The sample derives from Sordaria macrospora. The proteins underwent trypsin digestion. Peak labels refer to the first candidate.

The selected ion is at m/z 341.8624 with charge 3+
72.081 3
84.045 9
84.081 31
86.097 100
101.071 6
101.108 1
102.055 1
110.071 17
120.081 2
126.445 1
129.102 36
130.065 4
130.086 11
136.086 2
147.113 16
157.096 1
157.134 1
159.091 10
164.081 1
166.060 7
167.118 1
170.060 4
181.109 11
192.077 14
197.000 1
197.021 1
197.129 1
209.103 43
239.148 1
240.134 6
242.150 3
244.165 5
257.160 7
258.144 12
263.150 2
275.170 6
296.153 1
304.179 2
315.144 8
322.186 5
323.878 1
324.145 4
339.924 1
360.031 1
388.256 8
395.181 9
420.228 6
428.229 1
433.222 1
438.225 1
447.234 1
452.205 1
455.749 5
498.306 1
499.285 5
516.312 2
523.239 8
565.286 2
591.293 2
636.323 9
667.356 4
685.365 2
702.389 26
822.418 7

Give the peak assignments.
  84.045 immonium Q-17
  84.081 immonium K-17
  86.097 immonium L/I
  101.071 immonium Q
  101.108 immonium K
  110.071 immonium H
  129.102 y1-18
  130.086 y1-17
  147.113 y1
  157.134 a2
  159.091 immonium W
  167.118 b2-18
  181.109 internal AH-28
  209.103 internal AH
  242.150 internal QI
  257.160 y2-18
  258.144 y2-17
  275.170 y2
  304.179 b3-18
  315.144 internal WQ
  322.186 b3
  324.145 internal HW
  388.256 y3
  395.181 internal AHW
  420.228 y6^2+
  428.229 internal WQI
  447.234 y7-17^2+
  452.205 internal HWQ
  455.749 y7^2+
  498.306 y4-18
  499.285 y4-17
  516.312 y4
  523.239 internal AHWQ
  565.286 internal HWQI
  636.323 b5
  685.365 y5-17
  702.389 y5
  822.418 y6-17

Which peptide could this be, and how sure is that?
LAHWQIQK - high

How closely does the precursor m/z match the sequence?
By calculation the m/z is 341.8627, which means an error of -0.8 ppm.

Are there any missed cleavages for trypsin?
There are none.

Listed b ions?
b3 and b5.